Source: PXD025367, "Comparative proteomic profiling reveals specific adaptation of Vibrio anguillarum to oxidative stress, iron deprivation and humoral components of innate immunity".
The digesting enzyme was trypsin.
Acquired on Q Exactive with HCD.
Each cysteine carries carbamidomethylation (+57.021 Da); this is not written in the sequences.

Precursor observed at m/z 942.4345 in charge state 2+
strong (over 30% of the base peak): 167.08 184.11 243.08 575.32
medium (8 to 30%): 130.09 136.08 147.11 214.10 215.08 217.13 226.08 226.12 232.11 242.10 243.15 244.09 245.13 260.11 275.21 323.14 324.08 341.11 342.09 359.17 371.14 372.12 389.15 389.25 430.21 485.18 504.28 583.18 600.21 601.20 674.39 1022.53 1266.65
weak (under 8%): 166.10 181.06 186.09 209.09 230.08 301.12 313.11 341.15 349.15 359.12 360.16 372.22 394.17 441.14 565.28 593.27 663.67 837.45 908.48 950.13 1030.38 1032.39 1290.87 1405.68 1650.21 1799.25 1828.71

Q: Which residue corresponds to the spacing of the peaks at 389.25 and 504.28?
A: The peaks are 115.03 apart, matching aspartate (D) with residue mass 115.03.

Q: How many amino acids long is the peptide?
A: Residue count: 16.

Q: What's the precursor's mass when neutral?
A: 1882.854 Da, found by subtracting 1.00728 from the m/z and multiplying the difference by 2.

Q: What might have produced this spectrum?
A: QMENDPFNAYVADNKK
Confidence in the match: confident
Other contenders: -

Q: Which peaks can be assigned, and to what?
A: y1-NH3 (130.09); immonium Y (136.08); y1 (147.11); int NA (186.09); int PF-CO (217.13); int EN-H2O (226.08); int ND (230.08); a2 (232.11); b2-H2O (242.10); b2-NH3 (243.08); int NK (243.15); int EN (244.09); int PF (245.13); b2 (260.11); y2 (275.21); int ADN (301.12); int END-H2O (341.11); int NAY (349.15); int END (359.12); int PFN (359.17); int DPF (360.16); b3-H2O (371.14); b3-NH3 (372.12); y3-NH3 (372.22); b3 (389.15); y3 (389.25); int PFNA (430.21); b4-H2O (485.18); y4 (504.28); y5 (575.32); int PFNAY (593.27); b5-H2O (600.21); b5-NH3 (601.20); y6 (674.39); y7 (837.45); y8 (908.48); y9 (1022.53); b9-NH3 (1030.38); y11 (1266.65)

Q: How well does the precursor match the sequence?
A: Expected m/z 942.4333; deviation +1.3 ppm.

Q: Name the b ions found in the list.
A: b2 and b3.

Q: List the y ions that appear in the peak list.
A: y1, y2, y3, y4, y5, y6, y7, y8, y9 and y11.

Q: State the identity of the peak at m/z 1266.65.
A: The peak at m/z 1266.65 belongs to y11, i.e. the last 11 residues (PFNAYVADNKK), charge 1+.